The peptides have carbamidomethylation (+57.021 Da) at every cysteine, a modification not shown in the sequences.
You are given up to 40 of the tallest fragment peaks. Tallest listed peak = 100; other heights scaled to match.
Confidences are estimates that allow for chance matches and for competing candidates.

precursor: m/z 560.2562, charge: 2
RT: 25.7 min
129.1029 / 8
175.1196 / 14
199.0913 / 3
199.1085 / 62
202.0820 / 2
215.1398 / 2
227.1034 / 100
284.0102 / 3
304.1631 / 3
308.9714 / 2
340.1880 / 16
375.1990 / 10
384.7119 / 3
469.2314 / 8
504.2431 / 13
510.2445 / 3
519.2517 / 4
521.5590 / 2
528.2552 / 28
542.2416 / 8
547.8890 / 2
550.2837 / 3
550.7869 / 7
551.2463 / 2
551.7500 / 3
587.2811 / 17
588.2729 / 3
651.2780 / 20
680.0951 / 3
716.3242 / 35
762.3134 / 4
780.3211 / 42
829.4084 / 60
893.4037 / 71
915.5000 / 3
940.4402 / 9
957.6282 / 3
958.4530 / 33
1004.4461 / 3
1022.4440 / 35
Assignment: PEIEM[+15.9949]EAER
Posterior probability: 0.99
Other possibilities: -
Elemental formula: C45H74N12O19S; Precursor error: +5.8 ppm; Share of listed intensity explained: 88%; Bonds covered: 8 of 8; Taxon: Homo sapiens; Precursor neutral mass: 1118.498 Da; Residues the ladder does not order: none
Annotation: 175.1196 y1 | 304.1631 y2 | 375.1990 y3 | 504.2431 y4 | 651.2780 y5 | 780.3211 y6 | 893.4037 y7 | 1022.4440 y8 | 227.1034 b2 | 340.1880 b3 | 469.2314 b4 | 587.2811 y5-CH4SO | 716.3242 y6-CH4SO | 762.3134 y6-H2O | 829.4084 y7-CH4SO | 958.4530 y8-CH4SO | 1004.4461 y8-H2O | 199.1085 a2 | 528.2552 prec-CH4SO(2+) | 551.2463 prec-H2O(2+)

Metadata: The sample material stems from Homo sapiens. Fragmentation by HCD.